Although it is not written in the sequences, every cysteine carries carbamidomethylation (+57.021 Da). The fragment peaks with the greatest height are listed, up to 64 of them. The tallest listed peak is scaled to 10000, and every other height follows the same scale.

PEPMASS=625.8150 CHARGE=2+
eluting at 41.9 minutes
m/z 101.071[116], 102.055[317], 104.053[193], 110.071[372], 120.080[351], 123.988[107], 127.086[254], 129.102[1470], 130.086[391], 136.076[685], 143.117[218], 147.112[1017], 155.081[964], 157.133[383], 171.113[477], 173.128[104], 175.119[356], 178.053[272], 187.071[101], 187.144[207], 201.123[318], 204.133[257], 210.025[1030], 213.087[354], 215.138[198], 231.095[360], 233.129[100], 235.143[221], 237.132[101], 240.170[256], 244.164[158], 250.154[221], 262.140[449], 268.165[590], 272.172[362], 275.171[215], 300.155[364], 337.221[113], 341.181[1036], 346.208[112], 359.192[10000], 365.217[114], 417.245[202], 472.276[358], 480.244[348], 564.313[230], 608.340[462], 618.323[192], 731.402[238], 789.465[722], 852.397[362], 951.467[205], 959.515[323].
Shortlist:
1. IGEVCQFAAAGK	0.99
Modified residues: only the fixed ones
Molecular formula: C54H87N15O17S
Calculated mass: 1249.6125 Da
Precursor error: +2.3 ppm
Matched intensity: 22%
Stretches of unproven order: I1-G2, C5-Q6
Labelled peaks:
  101.071 immonium Q
  102.055 immonium E
  120.080 immonium F
  129.102 y1-18
  130.086 y1-17
  143.117 a2
  147.112 y1
  171.113 b2
  204.133 y2
  275.171 y3
  300.155 b3
  346.208 y4
  417.245 y5
  564.313 y6
  852.397 y8
  951.467 y9

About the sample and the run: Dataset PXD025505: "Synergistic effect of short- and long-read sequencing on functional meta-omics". Conditions of this sample: organism: human gut metagenome; material: feces; clinical group: healthy; extract: protein fraction from sequential DNA/RNA/protein extraction, in-gel tryptic digest. Enzyme: trypsin. Run on Q Exactive HF.